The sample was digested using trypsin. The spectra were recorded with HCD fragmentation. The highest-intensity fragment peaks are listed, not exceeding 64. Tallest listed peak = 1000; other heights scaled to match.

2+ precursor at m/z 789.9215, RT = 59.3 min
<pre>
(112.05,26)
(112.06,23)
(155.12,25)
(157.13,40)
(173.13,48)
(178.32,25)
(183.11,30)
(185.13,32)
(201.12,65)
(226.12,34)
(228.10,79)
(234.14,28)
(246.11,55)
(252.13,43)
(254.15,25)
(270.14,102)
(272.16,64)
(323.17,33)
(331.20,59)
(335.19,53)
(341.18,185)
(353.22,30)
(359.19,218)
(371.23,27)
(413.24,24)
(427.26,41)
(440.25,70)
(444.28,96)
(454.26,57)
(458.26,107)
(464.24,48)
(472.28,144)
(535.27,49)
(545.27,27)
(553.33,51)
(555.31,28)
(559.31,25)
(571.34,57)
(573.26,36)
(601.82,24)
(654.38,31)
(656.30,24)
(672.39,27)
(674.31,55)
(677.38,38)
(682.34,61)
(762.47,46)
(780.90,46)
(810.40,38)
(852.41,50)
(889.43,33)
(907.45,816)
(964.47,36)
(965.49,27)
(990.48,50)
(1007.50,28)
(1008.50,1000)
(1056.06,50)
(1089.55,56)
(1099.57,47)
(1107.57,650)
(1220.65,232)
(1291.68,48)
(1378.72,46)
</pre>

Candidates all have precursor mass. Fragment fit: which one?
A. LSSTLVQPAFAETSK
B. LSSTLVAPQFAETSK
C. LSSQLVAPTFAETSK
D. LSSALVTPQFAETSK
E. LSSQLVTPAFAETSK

LSSALVTPQFAETSK, choice D.

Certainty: 99%
Peaks accounted for: 157.13: internal AL-CO, 173.13: a2, 183.11: b2-H2O, 185.13: internal AL, 201.12: b2, 226.12: internal PQ, 228.10: internal SSA-H2O, 234.14: y2, 246.11: internal SSA, 254.15: internal SAL-H2O, 270.14: b3-H2O, 272.16: internal SAL, 331.20: a4, 335.19: y3, 341.18: b4-H2O, 359.19: b4, 371.23: internal SALV, 444.28: a5, 454.26: b5-H2O, 464.24: y4, 472.28: b5, 535.27: y5, 553.33: b6-H2O, 571.34: b6, 573.26: internal PQFAE, 601.82: y11-H2O^2+, 654.38: b7-H2O, 672.39: b7, 674.31: internal PQFAET, 682.34: y6, 810.40: y7, 889.43: y8-H2O, 907.45: y8, 990.48: y9-H2O, 1008.50: y9, 1089.55: y10-H2O, 1107.57: y10, 1220.65: y11, 1291.68: y12, 1378.72: y13